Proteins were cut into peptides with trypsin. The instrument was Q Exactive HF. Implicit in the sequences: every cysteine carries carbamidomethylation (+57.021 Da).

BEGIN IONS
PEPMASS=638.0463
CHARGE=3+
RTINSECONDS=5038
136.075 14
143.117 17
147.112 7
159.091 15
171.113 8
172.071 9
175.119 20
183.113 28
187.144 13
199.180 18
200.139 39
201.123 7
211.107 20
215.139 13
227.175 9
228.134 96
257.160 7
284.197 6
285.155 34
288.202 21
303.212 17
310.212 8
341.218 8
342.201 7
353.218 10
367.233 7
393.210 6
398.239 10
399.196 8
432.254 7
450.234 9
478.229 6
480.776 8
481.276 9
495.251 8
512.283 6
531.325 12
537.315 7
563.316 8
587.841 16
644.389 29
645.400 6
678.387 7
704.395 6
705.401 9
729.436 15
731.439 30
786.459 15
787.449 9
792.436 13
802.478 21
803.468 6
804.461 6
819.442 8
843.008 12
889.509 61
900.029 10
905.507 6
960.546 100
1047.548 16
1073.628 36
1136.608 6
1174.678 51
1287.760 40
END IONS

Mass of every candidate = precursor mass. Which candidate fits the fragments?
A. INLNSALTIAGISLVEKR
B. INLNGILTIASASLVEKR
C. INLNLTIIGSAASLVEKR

B, i.e. INLNGILTIASASLVEKR.

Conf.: 99%
Annotated peaks:
143.117  GI-CO internal
171.113  GI internal
172.071  NG internal
175.119  y1
183.113  SL-H2O internal
187.144  LT-CO internal
199.180  IL-CO internal
200.139  a2
201.123  SL internal
211.107  b2-NH3
215.139  LT internal
227.175  IL internal
228.134  b2
257.160  y4-H2O++
284.197  GIL internal
285.155  LNG internal
303.212  y2
341.218  b3
342.201  LVE internal
398.239  LNGI internal
399.196  NLNG internal
432.254  y3
480.776  y9++
481.276  y9++ iso1
495.251  b5-NH3
512.283  b5
531.325  y4
537.315  y10++
587.841  y11++
644.389  y12++
729.436  y14++
731.439  y6
786.459  y15++
802.478  y7
843.008  y16++
889.509  y8
900.029  y17++
960.546  y9
1073.628  y10
1174.678  y11
1287.760  y12